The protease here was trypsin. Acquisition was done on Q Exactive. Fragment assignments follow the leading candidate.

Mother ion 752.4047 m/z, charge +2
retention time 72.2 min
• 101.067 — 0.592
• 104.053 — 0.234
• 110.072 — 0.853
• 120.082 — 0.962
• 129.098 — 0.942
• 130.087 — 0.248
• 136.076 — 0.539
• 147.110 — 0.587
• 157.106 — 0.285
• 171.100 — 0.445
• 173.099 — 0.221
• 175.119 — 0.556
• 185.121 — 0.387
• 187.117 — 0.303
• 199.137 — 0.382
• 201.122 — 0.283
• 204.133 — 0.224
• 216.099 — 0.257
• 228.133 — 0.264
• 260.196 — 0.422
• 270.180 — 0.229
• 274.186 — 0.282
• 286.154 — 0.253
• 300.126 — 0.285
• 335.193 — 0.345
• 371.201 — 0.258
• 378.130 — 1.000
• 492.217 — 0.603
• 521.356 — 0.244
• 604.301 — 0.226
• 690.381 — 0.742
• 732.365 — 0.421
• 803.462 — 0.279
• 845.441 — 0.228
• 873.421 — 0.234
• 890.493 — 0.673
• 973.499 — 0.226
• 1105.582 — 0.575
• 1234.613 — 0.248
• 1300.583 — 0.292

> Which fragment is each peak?
147.110 y1 +K, 335.193 y3 +ST, 690.381 y7, 803.462 y8 +I, 890.493 y9 +S, 1105.582 y11 +SQ, 1234.613 y12 +E, 270.180 b3 +LGV, 130.087 y1-NH3

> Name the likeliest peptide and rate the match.
LGVESQSIGANISTK - 99%

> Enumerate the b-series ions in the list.
b3.

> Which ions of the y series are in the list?
y1, y3, y7, y8, y9, y11 and y12.

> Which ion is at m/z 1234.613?
The peak at m/z 1234.613 is y12: the last 12 residues (ESQSIGANISTK), charge 1+.

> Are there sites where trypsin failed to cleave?
Missed sites: 0.